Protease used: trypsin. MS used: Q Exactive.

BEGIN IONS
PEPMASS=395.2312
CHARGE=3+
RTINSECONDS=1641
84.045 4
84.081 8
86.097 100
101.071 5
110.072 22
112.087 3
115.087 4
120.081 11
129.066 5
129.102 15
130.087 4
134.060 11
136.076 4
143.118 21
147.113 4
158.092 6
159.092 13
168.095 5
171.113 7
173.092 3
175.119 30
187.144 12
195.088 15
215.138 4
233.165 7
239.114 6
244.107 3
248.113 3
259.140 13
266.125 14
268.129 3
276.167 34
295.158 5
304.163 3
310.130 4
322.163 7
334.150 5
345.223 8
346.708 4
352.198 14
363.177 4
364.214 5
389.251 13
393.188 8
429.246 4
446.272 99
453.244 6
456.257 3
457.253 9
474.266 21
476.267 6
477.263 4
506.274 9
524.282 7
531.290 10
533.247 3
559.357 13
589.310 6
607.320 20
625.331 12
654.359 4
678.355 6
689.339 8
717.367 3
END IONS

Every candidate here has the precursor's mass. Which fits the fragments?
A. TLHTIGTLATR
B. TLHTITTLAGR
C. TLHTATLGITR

C; TLHTATLGITR. For the b and y ions, the match counts are 5 for A, 4 for B and 10 for C.

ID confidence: 99%
Assigned peaks: 86.097 [imm. L/I], 110.072 [imm. H], 112.087 [imm. R-17], 143.118 [internal LG-28], 158.092 [y1-17], 171.113 [internal LG], 173.092 [internal TA], 175.119 [y1], 187.144 [a2], 215.138 [b2], 239.114 [internal HT], 259.140 [y2-17], 276.167 [y2], 304.163 [b6-18(2+)], 352.198 [b3], 389.251 [y3], 429.246 [y4-17], 446.272 [y4], 453.244 [b4], 476.267 [y9-18(2+)], 506.274 [b5-18], 524.282 [b5], 559.357 [y5], 607.320 [b6-18], 625.331 [b6]